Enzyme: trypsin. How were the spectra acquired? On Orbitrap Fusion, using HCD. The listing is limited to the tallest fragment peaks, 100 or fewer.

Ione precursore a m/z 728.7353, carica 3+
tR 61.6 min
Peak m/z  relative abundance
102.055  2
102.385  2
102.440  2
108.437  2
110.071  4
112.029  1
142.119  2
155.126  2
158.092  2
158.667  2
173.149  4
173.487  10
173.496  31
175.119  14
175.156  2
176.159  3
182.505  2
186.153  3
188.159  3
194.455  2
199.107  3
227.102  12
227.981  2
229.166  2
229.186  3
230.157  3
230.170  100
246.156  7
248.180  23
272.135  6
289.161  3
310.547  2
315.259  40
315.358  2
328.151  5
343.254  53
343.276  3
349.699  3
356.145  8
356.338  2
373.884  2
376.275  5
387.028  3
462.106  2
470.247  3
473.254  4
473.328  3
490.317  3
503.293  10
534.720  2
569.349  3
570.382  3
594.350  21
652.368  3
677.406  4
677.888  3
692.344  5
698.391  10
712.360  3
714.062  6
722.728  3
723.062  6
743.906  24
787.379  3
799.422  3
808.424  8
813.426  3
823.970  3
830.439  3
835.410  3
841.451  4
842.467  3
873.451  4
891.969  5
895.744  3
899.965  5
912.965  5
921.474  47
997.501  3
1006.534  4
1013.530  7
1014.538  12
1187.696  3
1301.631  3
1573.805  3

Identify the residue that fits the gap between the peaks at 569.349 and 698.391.
It works out to 129.042, which fits glutamate (E) (residue mass 129.043).

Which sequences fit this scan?
[TMT6plex]-IPEEPSDK[TMT6plex]TPETINR
Posterior probability: 0.99

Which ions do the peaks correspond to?
Imm-E 102.055
y(1)-NH3 158.092
y(1) 175.119
internal TP 199.107
internal PE 227.102
cleaved tag 230.170
y(2)-NH3 272.135
y(2) 289.161
a(1) 315.259
internal TPE 328.151
b(1) 343.254
internal PEE 356.145
y(4) 503.293
b(3) 569.349
y(8)++ 594.350
b(8)++ 677.888
b(4) 698.391
y(6)-NH3 712.360
prec-H2O+++ 722.728
prec-NH3+++ 723.062
y(11)++ 743.906
y(12)-H2O++ 799.422
y(12)++ 808.424
y(7) 830.439
b(11)++ 841.451
y(14)-NH3++ 912.965
y(14)++ 921.474
b(7) 997.501
y(8) 1187.696